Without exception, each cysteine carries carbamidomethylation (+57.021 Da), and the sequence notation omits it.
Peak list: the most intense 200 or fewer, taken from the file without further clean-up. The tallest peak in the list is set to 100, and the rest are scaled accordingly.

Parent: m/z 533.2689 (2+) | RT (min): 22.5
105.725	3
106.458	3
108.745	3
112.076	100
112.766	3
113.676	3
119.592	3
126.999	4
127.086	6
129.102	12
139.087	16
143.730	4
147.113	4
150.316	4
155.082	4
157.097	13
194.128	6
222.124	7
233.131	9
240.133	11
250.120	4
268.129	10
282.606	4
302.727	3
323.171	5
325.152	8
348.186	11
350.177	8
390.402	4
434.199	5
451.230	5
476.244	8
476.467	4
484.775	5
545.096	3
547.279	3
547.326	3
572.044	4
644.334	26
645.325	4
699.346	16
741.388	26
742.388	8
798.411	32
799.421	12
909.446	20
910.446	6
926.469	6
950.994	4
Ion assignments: a1 at 112.076 | internal GP-CO at 127.086 | y1-H2O at 129.102 | y1 at 147.113 | internal GP at 155.082 | a2 at 240.133 | b2-H2O at 250.120 | b2 at 268.129 | internal GPPA at 323.171 | b3 at 325.152 | y4 at 348.186 | internal PPAQG at 451.230 | y5 at 476.244 | y6 at 547.279 | y7 at 644.334 | y8 at 741.388 | y8 isotope at 742.388 | y9 at 798.411 | y9 isotope at 799.421 | y10-NH3 at 909.446 | y10-NH3 isotope at 910.446 | y10 at 926.469
Proposed peptide: [+42.0106]-PQGPPAQGGSK
Estimated probability: 99%
Modified residues: acetylation on the N-terminus
Chemical formula: C45H72N14O16
Calculated mass: 1064.5251 Da
Matched intensity: 69%
From protein: Basic salivary proline-rich protein 1 (PRB1, P04280)
Organism: Homo sapiens
Observed mass: 1064.523 Da
Residues the ladder does not order: G8-S10

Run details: Species: Homo sapiens. Protein digestion was performed with trypsin. How were the ions fragmented? By HCD.